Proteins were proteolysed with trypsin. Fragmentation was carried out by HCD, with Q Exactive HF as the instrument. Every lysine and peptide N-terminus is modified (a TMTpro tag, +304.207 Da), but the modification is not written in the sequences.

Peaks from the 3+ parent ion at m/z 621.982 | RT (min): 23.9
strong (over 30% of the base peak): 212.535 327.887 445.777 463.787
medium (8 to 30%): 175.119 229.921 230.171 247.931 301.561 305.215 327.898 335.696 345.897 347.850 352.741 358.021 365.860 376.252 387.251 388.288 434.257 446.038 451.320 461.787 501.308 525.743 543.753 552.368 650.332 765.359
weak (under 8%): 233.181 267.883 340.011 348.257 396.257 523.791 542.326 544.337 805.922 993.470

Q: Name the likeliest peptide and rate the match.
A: ETDDIDS[Phospho]PKR [0.99]

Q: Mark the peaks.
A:
175.119  y1
305.215  cleaved tag
352.741  y3++
387.251  y4-H3PO4++
434.257  b1
501.308  y6-H3PO4++
650.332  b3
765.359  b4
993.470  b6

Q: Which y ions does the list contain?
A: y1 and y3.